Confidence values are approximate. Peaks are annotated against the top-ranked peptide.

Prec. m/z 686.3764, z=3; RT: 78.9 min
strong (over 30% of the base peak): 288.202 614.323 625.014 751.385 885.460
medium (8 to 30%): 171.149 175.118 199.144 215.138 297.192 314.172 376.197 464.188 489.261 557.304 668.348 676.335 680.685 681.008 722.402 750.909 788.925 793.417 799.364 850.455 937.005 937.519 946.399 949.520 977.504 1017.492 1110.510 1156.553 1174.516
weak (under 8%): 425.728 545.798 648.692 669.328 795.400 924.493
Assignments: 175.12 = y1 +R, 288.20 = y2 +I, 557.30 = y5 +PGD, 614.32 = y6 +G, 751.39 = y7 +H, 376.20 = y7²⁺, 850.46 = y8 +V, 425.73 = y8²⁺, 949.52 = y9 +V, 788.93 = y15²⁺, 625.01 = y18³⁺ +PAK, 648.69 = y19³⁺ +A, 795.40 = b8, 722.40 = b14²⁺, 750.91 = b15²⁺ +G, 885.46 = b18²⁺ +PGD, 977.50 = b10-H2O, 489.26 = b10-H2O²⁺, 545.80 = b11-H2O²⁺, 297.19 = int PAK
Putative peptide: [Acetyl]-AAPAKAENLSLVVHGPGDIR [0.99]
PTMs: acetylation on the N-terminus
Elemental formula: C90H149N27O28
Calculated mass: 2056.1065 Da
Precursor error: +0.4 ppm
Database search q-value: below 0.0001
Protein: Sorbitol dehydrogenase (Sord, G3H0S4)
Position in protein: 2-21
Precursor neutral mass: 2056.107 Da
Order not shown by the fragments: P3-K5, A6-N8, L9-L11, P16-D18
Probably mixed in: VVDLM[Oxidation]AYMASKE (2+, m/z 686.83): 199.14 = b2, 314.17 = b3, 799.36 = y7, 946.40 = y8, 1174.52 = y10

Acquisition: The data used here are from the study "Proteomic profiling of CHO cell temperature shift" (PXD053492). Biological source: Cricetulus griseus. Conditions of this sample: strain: CHO-K1 (monoclonal antibody producing); material: cells; medium: SFM-II; treatment: 37 °C (no shift). The peptides come from proteins digested with trypsin. Spectra were acquired by HCD fragmentation; the instrument was Orbitrap Eclipse.